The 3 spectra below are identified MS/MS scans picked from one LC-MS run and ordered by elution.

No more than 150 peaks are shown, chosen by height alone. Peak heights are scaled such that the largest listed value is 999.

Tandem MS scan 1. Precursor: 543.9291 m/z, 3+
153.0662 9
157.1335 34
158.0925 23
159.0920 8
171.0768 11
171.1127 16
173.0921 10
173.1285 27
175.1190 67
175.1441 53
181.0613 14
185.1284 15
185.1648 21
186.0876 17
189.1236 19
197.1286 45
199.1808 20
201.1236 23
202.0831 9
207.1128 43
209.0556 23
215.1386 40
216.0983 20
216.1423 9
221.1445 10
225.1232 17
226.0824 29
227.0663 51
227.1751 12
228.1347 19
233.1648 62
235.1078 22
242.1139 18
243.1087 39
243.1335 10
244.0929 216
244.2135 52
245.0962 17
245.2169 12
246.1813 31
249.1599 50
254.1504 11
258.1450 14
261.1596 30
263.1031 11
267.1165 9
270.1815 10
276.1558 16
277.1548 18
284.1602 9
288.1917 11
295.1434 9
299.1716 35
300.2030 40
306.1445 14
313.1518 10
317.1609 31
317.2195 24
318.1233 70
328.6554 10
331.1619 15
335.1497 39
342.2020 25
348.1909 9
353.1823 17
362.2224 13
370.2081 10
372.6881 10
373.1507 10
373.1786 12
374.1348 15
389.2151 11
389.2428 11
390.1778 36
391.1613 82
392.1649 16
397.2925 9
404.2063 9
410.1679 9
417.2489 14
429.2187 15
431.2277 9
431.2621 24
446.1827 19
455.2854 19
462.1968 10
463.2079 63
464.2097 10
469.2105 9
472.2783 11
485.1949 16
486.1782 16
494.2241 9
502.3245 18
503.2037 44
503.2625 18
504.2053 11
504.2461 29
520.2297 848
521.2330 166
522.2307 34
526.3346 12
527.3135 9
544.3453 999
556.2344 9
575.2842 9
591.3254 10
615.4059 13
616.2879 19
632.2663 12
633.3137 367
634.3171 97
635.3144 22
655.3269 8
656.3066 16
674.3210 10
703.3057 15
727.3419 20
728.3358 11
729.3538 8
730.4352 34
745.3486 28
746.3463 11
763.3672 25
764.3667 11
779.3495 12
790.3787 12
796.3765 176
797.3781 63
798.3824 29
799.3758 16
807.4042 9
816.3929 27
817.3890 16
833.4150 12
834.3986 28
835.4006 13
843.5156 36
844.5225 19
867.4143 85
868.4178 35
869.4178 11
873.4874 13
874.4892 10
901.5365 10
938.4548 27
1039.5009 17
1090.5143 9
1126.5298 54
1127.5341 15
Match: N(+0.98)QFISTAAYLGQC(+57.02)R
Assignment confidence: 95%
Mods: deamidation on N1 and carbamidomethylation on C13
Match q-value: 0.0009
Order not fixed by the main ion series: N1-Q2
Marked peaks: 520.23 y4; 633.31 y5; 244.09 b2; 796.38 y6; 521.23 y4 isotope; 634.32 y5 isotope; 867.41 y7; 391.16 b3; 318.12 y2-NH3; 175.12 y1; 463.21 y3; 797.38 y6 isotope; 233.16 int(FI-CO); 1126.53 y10; 227.07 b2-NH3; 249.16 int(YL-CO); 503.20 y4-NH3; 207.11 int(AY-CO); 335.15 y2; 390.18 y6-NH3²⁺; 868.42 y7 isotope; 299.17 int(LGQ); 317.16 y5²⁺; 261.16 int(FI); 504.25 b4; 798.38 y6 2nd isotope; 226.08 b2-H2O; 834.40 b8; 745.35 b7-H2O; 816.39 b8-H2O; 938.45 y8; 173.13 int(IS-CO); 763.37 b7; 158.09 y1-NH3; 201.12 int(IS); 635.31 y5 2nd isotope; 235.11 int(AY); 216.10 a2; 616.29 y5-NH3; 446.18 y3-NH3; 277.15 int(YL); 1039.50 y9; 186.09 int(GQ); 245.10 b2 isotope; 817.39 b8-H2O isotope; 392.16 b3 isotope; 171.11 int(LG); 331.16 int(STAA); 1127.53 y10 isotope; 374.13 b3-NH3; 306.14 int(AAY); 835.40 b8 isotope; 779.35 y6-NH3; 764.37 b7 isotope; 869.42 y7 2nd isotope; 504.21 y4-NH3 isotope; 389.22 int(QFI); 746.35 b7-H2O isotope; 173.09 int(TA); 464.21 y3 isotope; 373.15 b3-H2O; 674.32 b6-H2O; 348.19 int(FIS)

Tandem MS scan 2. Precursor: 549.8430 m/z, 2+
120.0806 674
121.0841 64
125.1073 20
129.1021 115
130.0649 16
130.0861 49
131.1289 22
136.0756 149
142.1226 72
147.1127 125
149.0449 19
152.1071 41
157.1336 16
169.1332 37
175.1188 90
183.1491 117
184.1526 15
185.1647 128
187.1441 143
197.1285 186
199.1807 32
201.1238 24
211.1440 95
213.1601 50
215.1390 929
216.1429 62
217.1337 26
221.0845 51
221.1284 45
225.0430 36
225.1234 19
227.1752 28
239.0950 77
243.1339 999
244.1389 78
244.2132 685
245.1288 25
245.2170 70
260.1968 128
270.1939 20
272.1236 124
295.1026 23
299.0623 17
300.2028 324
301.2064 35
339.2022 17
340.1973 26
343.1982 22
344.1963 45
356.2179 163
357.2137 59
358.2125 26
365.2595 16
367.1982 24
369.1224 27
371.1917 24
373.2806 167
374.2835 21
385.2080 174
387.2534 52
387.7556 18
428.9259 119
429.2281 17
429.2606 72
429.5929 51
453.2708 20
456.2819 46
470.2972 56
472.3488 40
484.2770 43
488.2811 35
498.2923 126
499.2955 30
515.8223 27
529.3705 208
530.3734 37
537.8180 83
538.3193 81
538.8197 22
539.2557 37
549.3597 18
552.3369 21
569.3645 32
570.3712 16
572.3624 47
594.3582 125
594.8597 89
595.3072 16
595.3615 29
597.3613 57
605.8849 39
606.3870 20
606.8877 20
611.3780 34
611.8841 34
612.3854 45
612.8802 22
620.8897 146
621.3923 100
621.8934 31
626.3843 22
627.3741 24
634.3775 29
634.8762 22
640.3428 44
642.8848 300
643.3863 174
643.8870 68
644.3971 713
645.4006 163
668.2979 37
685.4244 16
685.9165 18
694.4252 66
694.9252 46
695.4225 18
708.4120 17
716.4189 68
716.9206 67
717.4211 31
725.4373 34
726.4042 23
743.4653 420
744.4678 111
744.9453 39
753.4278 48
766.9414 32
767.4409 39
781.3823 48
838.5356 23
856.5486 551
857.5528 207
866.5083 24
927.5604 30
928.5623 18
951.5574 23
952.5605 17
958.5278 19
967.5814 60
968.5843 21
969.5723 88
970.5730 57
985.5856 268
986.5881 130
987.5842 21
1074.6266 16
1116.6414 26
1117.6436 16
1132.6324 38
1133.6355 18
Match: IELVN(+0.98)GVLLK
Assignment confidence: 99%
Mods: deamidation on N5
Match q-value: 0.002
Protein match: Diaphanous protein, homolog 1, putative (EHI_118260, C4LZ08)
Order not fixed by the main ion series: none
Marked peaks: 243.13 b2; 215.14 a2; 644.40 y6; 856.55 y8; 743.47 y7; 985.59 y9; 529.37 y5; 857.55 y8 isotope; 385.21 int(LVN(+0.98)G); 373.28 y3; 356.22 b3; 645.40 y6 isotope; 986.59 y9 isotope; 185.16 int(LV-CO); 260.20 y2; 147.11 y1; 272.12 int(VN(+0.98)G); 129.10 y1-H2O; 744.47 y7 isotope; 244.14 b2 isotope; 216.14 a2 isotope; 967.58 y9-H2O; 213.16 int(LV); 130.09 y1-NH3; 472.35 y4; 530.37 y5 isotope; 199.18 int(LL-CO); 227.18 int(LL); 627.37 y6-NH3; 371.19 int(VN(+0.98)GV); 726.40 b7; 968.58 y9-H2O isotope; 374.28 y3 isotope; 987.58 y9 2nd isotope; 225.12 b2-H2O

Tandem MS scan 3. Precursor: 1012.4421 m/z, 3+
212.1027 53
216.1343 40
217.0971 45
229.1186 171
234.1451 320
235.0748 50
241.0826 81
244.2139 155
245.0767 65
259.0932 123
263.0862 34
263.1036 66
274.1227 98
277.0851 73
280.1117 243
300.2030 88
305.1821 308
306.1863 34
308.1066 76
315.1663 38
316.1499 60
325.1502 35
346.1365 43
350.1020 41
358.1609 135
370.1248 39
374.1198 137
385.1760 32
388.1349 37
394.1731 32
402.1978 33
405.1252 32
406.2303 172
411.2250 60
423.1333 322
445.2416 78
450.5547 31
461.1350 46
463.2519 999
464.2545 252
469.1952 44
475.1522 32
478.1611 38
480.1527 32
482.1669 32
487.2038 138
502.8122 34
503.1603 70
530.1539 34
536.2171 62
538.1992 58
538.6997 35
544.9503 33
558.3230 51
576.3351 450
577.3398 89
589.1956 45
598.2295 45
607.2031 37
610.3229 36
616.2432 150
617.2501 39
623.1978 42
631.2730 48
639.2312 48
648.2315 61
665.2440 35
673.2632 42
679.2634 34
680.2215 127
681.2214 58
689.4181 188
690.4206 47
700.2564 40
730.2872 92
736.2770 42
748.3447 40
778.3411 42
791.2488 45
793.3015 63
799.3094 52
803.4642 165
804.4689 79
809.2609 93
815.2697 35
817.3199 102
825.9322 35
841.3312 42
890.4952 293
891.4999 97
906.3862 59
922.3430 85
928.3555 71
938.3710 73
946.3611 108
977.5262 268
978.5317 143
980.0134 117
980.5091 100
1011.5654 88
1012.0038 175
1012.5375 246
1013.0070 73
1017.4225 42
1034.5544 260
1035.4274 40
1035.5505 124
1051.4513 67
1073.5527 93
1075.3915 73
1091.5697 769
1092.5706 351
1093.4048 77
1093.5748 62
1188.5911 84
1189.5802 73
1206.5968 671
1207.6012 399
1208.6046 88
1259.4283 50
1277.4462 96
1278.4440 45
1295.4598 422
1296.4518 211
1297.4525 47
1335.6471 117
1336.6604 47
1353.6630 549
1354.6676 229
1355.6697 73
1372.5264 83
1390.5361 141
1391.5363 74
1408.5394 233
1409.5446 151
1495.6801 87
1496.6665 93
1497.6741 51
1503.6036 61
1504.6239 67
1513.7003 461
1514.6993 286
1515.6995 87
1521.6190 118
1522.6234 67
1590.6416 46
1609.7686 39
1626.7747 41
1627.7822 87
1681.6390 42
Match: LDEEEGGSEM(+15.99)SDLLC(+57.02)FDGGSSNLIGTASK at M+1
Assignment confidence: 99%
Mods: oxidation on M10 and carbamidomethylation on C15
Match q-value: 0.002
Protein match: Adaptor protein (AP) family protein (EHI_013040, B1N2V8)
Order not fixed by the main ion series: L1-D2, S11-D12, S28-K29
Marked peaks: 463.25 y5; 1091.57 y12; 1206.60 y13; 1353.66 y14; 1513.70 y15; 576.34 y6; 1295.46 b12; 1207.60 y13 isotope; 1092.57 y12 isotope; 423.13 int(C(+57.02)FD); 234.15 y2; 305.18 y3; 890.50 y9; 1514.70 y15 isotope; 977.53 y10; 1034.55 y11; 464.25 y5 isotope; 280.11 int(C(+57.02)F-CO); 1408.54 b13; 1354.67 y14 isotope; 689.42 y7; 406.23 y4; 229.12 b2; 803.46 y8; 1409.54 b13 isotope; 616.24 b5; 978.53 y10 isotope; 1390.54 b13-H2O; 487.20 b4; 374.12 int(DEE); 358.16 b3; 1035.55 y11 isotope; 259.09 int(EE); 1521.62 b14; 1335.65 y14-H2O; 946.36 b9; 817.32 b8; 274.12 int(LC(+57.02)); 891.50 y9 isotope; 1277.45 b12-H2O; 1496.67 y15-NH3; 1073.55 y12-H2O; 730.29 b7; 577.34 y6 isotope; 1208.60 y13 2nd isotope; 1627.78 y16 isotope; 1495.68 y15-H2O; 1515.70 y15 2nd isotope; 1188.59 y13-H2O; 241.08 int(EE-H2O); 804.47 y8 isotope; 445.24 y5-H2O; 1093.40 b10; 308.11 int(C(+57.02)F); 1391.54 b13-H2O isotope; 277.09 int(EM(+15.99)); 1355.67 y14 2nd isotope; 1075.39 b10-H2O; 928.36 b9-H2O; 503.16 int(DEEE); 1522.62 b14 isotope; 263.10 int(FD); 245.08 int(DE); 536.22 int(LC(+57.02)FD); 1093.57 y12 2nd isotope; 1503.60 b14-H2O; 316.15 int(SDL); 799.31 b8-H2O; 558.32 y6-H2O; 1497.67 y15-NH3 isotope; 235.07 int(M(+15.99)S); 690.42 y7 isotope; 1336.66 y14-H2O isotope; 1278.44 b12-H2O isotope; 598.23 b5-H2O; 469.20 b4-H2O; 346.14 int(GSSN); 673.26 b6; 1626.77 y16; 350.10 int(M(+15.99)SD); 216.13 y2-H2O; 748.34 y15-H2O²⁺; 617.25 b5 isotope; 1609.77 y16-NH3; 370.12 int(EEE-H2O); 315.17 int(SNL); 388.13 int(EEE); 306.19 y3 isotope; 402.20 int(SSNL); 480.15 int(C(+57.02)FDG)

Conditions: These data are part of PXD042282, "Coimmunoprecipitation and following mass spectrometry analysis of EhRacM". The material is from Entamoeba histolytica HM-1:IMSS. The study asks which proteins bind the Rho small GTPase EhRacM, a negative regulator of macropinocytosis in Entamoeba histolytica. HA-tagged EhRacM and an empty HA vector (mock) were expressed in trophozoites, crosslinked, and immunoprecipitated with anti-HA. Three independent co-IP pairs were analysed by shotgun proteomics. The sample: strain: HM-1:IMSS; material: trophozoites; genotype: HA-EhRacM overexpression; treatment: DSP crosslinking; medium: BIS medium; extract: anti-HA co-immunoprecipitation eluate. Proteolysis was carried out with trypsin. Mass spectrometer used: Orbitrap Fusion Lumos.